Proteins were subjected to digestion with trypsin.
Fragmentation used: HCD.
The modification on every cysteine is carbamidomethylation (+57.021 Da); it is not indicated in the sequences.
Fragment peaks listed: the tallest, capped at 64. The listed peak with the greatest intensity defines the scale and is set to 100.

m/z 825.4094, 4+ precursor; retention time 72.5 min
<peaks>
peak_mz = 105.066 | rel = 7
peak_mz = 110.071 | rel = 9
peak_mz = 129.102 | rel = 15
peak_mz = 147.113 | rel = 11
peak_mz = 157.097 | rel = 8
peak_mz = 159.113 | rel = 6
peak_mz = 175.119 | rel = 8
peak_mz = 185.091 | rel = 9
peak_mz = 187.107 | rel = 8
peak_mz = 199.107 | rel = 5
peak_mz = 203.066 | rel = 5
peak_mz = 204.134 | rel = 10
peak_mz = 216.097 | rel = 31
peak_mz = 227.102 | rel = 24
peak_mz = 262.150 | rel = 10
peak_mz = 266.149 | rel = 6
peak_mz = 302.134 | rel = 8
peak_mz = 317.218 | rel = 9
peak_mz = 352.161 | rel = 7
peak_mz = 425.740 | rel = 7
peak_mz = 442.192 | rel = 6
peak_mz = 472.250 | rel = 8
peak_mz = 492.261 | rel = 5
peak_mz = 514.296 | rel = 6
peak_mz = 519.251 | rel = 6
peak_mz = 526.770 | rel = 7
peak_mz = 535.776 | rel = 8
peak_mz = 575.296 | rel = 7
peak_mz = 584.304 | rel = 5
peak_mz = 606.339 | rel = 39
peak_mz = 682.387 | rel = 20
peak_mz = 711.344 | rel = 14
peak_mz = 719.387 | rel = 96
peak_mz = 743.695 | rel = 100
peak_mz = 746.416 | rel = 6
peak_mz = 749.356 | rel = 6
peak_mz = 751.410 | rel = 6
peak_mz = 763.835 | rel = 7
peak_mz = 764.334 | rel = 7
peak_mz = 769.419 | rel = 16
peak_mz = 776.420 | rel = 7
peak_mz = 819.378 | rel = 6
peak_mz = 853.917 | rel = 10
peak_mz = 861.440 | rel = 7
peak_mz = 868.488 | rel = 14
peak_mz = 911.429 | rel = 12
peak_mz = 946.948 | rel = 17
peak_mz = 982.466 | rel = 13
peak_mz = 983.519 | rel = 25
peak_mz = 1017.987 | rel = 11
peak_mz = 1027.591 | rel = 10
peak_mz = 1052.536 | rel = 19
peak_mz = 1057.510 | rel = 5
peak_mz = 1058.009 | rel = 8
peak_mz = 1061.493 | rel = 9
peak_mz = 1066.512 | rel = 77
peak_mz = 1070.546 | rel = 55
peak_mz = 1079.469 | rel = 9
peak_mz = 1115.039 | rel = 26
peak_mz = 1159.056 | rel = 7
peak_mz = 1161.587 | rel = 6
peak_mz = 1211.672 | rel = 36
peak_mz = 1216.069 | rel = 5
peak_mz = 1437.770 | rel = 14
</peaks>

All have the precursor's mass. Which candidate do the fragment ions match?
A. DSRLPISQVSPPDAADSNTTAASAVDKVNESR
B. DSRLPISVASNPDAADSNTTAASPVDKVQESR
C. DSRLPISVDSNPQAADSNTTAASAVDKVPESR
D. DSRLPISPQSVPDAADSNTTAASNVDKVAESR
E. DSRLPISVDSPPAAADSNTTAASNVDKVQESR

E
Matched b and y ions: 6 for A, 11 for B, 15 for C, 6 for D and 26 for E.

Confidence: very strong, 99%
Ion assignments: 157.10 = int(SP-CO); 159.11 = int(SV-CO); 175.12 = y1; 185.09 = int(SP); 187.11 = int(SV); 203.07 = b2; 216.10 = int(NT); 262.15 = y2; 266.15 = int(PPA); 302.13 = int(SVD); 425.74 = b8-H2O²⁺; 472.25 = b4; 492.26 = b9²⁺; 519.25 = y4; 526.77 = b10-H2O²⁺; 535.78 = b10²⁺; 575.30 = b11-H2O²⁺; 584.30 = b11²⁺; 682.39 = b6; 711.34 = y21³⁺; 743.70 = y22³⁺; 746.42 = y6; 751.41 = b7-H2O; 769.42 = b7; 853.92 = y16²⁺; 861.44 = y7; 868.49 = b8; 911.43 = y17²⁺; 946.95 = y18²⁺; 982.47 = y19²⁺; 983.52 = b9; 1017.99 = y20²⁺; 1052.54 = b10-H2O; 1058.01 = y21-NH3²⁺; 1066.51 = y21²⁺; 1070.55 = b10; 1115.04 = y22²⁺; 1161.59 = y10; 1216.07 = y24²⁺